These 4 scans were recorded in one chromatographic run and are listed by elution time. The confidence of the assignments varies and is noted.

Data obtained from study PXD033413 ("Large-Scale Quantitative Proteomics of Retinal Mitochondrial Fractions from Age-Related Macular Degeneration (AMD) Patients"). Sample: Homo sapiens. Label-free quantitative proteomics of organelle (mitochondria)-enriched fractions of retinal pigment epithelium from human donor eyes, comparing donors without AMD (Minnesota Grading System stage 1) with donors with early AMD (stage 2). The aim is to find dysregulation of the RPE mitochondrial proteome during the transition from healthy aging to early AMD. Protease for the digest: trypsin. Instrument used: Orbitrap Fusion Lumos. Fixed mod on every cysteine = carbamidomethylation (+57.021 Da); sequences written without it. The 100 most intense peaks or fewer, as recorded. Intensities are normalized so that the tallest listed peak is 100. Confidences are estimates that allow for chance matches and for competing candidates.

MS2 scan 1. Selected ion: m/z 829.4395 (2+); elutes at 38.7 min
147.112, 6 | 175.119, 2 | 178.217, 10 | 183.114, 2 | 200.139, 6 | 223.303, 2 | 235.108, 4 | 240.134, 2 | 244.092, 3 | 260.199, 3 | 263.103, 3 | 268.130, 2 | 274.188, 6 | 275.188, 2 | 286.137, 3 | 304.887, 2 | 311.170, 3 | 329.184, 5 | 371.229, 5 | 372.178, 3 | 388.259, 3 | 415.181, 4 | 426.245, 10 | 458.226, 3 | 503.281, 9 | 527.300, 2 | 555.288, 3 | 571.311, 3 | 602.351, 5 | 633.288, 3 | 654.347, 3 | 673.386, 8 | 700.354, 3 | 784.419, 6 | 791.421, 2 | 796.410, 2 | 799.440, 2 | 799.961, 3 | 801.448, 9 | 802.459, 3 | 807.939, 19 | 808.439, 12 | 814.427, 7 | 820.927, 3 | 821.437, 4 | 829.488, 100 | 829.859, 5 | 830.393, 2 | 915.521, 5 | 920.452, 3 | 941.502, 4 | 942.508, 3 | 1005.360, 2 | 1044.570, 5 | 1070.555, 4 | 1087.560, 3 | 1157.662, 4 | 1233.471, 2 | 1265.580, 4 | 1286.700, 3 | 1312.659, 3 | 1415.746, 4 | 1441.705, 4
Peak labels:
147.11: y1 +K
260.20: y2 +I
388.26: y3 +Q
503.28: y4 +D
602.35: y5 +V
673.39: y6 +A
1087.56: y9 +ERQ(deam)
200.14: b2 +AK
329.18: b3 +E
458.23: b4 +E
571.31: b5 +L
700.35: b6 +E
371.23: y3-NH3
784.42: y7-H2O
941.50: y8-NH3
1070.56: y9-NH3
1312.66: y11-NH3
1441.71: y12-NH3
183.11: b2-NH3
311.17: b3-H2O
820.93: precursor-NH3++
372.18: EEL internal
415.18: Q(deam)AVD internal
942.51: y8-NH3 iso1
Candidates:
- AKEELERQ(deam)AVDQIK (prob. 0.90)
Cleavages seen: 11 of 13
Protein match: Ezrin (EZR, P15311)
Taxon: Homo sapiens

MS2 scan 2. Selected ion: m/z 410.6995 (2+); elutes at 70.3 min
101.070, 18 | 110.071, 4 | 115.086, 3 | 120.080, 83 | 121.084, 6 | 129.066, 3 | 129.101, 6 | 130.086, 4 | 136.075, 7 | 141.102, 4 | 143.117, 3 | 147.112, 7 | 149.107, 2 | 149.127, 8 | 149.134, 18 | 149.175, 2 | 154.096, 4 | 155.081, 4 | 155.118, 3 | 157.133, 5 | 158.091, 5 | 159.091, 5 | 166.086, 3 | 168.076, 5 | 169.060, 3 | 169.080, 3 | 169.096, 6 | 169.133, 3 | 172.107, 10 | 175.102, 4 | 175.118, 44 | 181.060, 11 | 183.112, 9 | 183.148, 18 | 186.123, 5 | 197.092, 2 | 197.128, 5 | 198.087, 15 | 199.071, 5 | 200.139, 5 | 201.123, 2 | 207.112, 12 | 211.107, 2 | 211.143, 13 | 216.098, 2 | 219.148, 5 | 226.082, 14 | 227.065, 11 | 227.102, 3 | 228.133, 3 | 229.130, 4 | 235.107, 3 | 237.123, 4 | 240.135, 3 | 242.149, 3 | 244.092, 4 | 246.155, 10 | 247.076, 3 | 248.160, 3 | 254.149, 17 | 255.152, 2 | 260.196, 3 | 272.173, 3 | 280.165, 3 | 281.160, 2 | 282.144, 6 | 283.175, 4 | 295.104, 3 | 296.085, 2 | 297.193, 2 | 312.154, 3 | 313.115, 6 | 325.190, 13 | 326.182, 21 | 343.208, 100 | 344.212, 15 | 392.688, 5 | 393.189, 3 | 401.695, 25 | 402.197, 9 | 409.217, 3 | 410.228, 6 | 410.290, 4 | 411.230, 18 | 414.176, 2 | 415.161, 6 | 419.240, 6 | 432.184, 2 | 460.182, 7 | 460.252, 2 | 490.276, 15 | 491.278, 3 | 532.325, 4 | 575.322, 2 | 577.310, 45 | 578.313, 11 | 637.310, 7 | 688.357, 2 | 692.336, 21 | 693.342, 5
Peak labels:
175.12: y1 +R
246.16: y2 +A
343.21: y3 +P
490.28: y4 +F
577.31: y5 +S
692.34: y6 +D
244.09: b2 +QD
158.09: y1-NH3
229.13: y2-NH3
326.18: y3-NH3
226.08: b2-H2O
227.07: b2-NH3
313.12: b3-H2O
460.18: b4-H2O
101.07: a1
216.10: a2
401.70: precursor-H2O++
141.10: PA-CO internal
169.10: PA internal
207.11: SF-CO internal
235.11: SF internal
120.08: immonium F
121.08: immonium F iso1
344.21: y3 iso1
402.20: precursor-H2O++ iso1
491.28: y4 iso1
578.31: y5 iso1
693.34: y6 iso1
Candidates:
- QDSFPAR (prob. 0.99)
Cleavages seen: 6 of 6

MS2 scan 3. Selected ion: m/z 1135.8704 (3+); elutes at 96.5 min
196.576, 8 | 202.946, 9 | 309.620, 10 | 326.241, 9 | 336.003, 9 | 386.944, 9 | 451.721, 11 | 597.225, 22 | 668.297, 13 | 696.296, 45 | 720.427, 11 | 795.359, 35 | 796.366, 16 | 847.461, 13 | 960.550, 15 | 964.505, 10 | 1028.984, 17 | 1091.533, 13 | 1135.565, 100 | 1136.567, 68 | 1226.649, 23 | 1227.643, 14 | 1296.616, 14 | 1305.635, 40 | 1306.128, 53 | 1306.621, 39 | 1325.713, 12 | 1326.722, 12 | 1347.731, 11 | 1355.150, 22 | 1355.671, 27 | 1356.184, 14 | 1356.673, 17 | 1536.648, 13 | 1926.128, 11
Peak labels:
847.46: y8
960.55: y9 +L
1226.65: y11 +HE
1325.71: y12 +V
1305.64: y24++
1355.15: y25++ +V
597.23: b5
696.30: b6 +V
795.36: b7 +V
1296.62: y24-H2O++
668.30: a6
796.37: b7 iso1
1227.64: y11 iso1
1306.13: y24++ iso1
1306.62: y24++ iso2
1326.72: y12 iso1
Candidates:
- ESDQHVVPTAPDTEADNCIVHELTGQSSVLR selected as M+1 (prob. 0.60)
- other (prob. 0.40)

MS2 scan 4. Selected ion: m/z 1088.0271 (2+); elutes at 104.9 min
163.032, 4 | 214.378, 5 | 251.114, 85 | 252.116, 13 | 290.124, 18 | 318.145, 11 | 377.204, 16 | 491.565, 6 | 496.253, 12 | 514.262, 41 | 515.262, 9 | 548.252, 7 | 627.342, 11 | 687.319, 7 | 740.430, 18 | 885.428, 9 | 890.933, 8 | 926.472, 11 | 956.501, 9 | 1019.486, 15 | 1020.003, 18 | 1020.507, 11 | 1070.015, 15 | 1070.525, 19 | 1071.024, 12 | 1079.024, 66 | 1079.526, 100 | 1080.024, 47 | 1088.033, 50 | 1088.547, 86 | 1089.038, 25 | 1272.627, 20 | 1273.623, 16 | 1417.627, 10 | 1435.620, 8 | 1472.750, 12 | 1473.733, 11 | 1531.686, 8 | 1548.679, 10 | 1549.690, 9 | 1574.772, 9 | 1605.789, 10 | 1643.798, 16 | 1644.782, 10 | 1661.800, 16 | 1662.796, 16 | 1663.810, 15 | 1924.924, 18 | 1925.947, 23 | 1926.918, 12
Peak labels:
377.20: y3 +TEK
514.26: y4 +H
627.34: y5 +I
740.43: y6 +L
956.50: y8 +TD
1272.63: y11 +GQM
1472.75: y13 +SI
1924.92: y17
1019.49: y18++ +P(ox)
251.11: b2 +HP(ox)
1435.62: b13
1661.80: b15 +LI
496.25: y4-H2O
290.12: b3-H2O
885.43: b8-H2O
1417.63: b13-H2O
1531.69: b14-NH3
1643.80: b15-H2O
890.93: b16-H2O++
1079.02: precursor-H2O++
1079.53: precursor-NH3++
1088.03: precursor++
318.15: P(ox)GF internal
252.12: b2 iso1
515.26: y4 iso1
1080.02: precursor-NH3++ iso1
1273.62: y11 iso1
1662.80: b15 iso1
1663.81: b15 iso2
Candidates:
- HP(ox)GFFTSIGQMTDLIHTEK (prob. 0.95)
Cleavages seen: 9 of 18
Protein match: Prolyl 4-hydroxylase subunit alpha-1 (P4HA1, P13674)
Taxon: Homo sapiens